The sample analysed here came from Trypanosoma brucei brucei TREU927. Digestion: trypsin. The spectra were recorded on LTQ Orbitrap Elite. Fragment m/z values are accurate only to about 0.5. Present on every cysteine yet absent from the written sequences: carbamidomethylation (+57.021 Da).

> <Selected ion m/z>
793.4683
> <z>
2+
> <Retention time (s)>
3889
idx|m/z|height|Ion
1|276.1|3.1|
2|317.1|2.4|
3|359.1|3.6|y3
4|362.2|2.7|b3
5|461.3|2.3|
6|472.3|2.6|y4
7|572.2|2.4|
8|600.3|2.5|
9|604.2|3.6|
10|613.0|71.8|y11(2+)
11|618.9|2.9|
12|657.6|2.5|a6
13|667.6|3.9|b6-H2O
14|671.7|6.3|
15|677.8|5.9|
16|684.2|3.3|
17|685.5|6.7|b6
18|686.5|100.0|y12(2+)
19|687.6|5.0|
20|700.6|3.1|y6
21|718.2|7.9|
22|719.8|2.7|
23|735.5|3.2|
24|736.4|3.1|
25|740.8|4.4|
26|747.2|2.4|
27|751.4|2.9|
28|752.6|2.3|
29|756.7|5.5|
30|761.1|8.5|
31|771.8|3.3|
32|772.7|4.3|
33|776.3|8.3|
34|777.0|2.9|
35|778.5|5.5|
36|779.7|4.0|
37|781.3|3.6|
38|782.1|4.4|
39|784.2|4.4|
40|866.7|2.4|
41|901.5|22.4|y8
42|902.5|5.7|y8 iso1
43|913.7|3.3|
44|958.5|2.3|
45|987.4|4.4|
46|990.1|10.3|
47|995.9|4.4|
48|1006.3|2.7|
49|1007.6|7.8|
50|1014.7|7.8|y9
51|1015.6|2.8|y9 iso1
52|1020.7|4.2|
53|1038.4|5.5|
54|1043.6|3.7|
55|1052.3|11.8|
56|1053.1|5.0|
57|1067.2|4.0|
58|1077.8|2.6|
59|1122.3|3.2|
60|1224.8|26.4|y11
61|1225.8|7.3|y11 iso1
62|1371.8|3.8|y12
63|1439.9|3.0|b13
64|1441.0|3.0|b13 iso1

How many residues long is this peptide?
The peptide has 14 residues.

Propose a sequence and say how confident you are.
1. TIFPLINSNNLLVK - almost certain

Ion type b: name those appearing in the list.
b3, b6 and b13.